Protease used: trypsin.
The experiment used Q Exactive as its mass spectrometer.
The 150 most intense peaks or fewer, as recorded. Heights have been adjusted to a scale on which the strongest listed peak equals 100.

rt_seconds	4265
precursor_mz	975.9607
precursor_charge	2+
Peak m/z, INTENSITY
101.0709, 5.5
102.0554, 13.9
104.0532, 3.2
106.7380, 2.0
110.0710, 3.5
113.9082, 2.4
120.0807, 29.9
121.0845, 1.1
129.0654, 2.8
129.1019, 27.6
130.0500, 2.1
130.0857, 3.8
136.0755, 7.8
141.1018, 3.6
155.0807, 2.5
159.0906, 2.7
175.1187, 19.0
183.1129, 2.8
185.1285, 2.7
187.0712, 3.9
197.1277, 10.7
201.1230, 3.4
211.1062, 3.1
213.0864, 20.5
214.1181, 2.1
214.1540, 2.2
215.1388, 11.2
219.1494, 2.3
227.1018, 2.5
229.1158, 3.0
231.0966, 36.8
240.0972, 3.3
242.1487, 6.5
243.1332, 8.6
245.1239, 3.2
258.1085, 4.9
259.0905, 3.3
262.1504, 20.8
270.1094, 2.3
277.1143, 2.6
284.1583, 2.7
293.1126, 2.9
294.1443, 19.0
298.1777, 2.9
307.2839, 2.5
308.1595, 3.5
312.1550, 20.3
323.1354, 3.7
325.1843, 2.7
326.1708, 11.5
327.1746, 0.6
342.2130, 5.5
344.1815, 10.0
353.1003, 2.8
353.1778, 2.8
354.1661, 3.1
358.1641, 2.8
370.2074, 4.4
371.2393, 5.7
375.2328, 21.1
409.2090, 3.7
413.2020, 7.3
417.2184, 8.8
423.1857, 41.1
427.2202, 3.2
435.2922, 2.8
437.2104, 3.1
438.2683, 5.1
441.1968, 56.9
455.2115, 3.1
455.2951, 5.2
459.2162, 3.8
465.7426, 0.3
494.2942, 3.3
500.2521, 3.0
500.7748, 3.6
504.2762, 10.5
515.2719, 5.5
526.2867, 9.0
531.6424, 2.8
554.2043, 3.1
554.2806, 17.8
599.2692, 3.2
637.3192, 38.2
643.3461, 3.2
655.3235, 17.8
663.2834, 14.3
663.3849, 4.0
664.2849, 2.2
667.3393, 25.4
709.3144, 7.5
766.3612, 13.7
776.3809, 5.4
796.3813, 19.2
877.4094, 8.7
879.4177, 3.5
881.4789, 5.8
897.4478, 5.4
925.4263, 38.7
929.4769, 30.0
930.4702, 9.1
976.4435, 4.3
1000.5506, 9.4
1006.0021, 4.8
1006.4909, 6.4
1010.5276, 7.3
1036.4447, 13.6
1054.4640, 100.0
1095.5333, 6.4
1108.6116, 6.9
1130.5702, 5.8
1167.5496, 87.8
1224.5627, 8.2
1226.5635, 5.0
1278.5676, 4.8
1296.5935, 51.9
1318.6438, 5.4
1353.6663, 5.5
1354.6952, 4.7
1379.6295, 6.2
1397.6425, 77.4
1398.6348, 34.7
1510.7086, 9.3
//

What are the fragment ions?
175.1187 y1+
262.1504 y2+
375.2328 y3+
504.2762 y4+
667.3393 y5+
796.3813 y6+
925.4263 y7+
1054.4640 y8+
1167.5496 y9+
1296.5935 y10+
1397.6425 y11+
211.1062 b2+
312.1550 b3+
441.1968 b4+
554.2806 b5+
655.3235 b6+
897.4478 b8+
245.1239 y2-NH3+
1379.6295 y11-H2O+
294.1443 b3-H2O+
423.1857 b4-H2O+
637.3192 b6-H2O+
766.3612 b7-H2O+
183.1129 a2+
284.1583 a3+
413.2020 a4+
526.2867 a5+
197.1277 internal IT-H2O
201.1230 internal VT
213.0864 internal TE-H2O
215.1388 internal IT
231.0966 internal TE
243.1332 internal EI
259.0905 internal EE
293.1126 internal EY
326.1708 internal TEI-H2O
344.1815 internal TEI
101.0709 Q immonium
102.0554 E immonium
136.0755 Y immonium
327.1746 internal TEI-H2O iso1
1398.6348 y11+ iso1

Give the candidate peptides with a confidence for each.
[-17.0265]-QVTEITEIEEEYEISR (high, 99%)

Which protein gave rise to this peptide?
Titin (Ttn, A2ASS6), residues 34029 to 34044.

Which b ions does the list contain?
b2, b3, b4, b5, b6 and b8.

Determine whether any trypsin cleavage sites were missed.
No missed cleavages.